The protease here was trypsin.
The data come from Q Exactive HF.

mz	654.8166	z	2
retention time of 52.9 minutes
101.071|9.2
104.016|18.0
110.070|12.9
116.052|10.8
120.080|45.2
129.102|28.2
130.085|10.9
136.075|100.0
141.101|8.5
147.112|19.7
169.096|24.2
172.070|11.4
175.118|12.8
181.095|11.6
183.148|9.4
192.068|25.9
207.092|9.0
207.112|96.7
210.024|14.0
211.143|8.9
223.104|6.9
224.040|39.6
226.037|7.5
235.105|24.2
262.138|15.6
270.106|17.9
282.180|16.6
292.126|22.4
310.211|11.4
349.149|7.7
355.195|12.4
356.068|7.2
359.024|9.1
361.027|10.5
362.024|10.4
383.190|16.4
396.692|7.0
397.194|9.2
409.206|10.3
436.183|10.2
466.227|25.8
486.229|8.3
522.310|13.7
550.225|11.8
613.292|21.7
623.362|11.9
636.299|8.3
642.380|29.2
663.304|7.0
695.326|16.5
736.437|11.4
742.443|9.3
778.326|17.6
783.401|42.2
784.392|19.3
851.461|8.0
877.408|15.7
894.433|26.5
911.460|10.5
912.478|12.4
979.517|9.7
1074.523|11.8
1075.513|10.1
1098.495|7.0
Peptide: SFYQGLFGFDK
Estimated confidence: 0.99
Modifications: none
Molecular formula: C64H85N13O17
Monoisotopic mass: 1307.6186 Da
Explained intensity: 47%
Bond coverage: 8 of 10
Observed mass: 1307.619 Da
Annotated peaks: 101.071 [immonium Q], 120.080 [immonium F], 129.102 [y1-H2O], 130.085 [y1-NH3], 136.075 [immonium Y], 147.112 [y1], 207.112 [a2], 235.105 [b2], 262.138 [y2], 292.126 [int YQ], 349.149 [int YQG], 409.206 [y3], 466.227 [y4], 613.292 [y5], 783.401 [y7], 894.433 [y8-NH3], 911.460 [y8], 1074.523 [y9]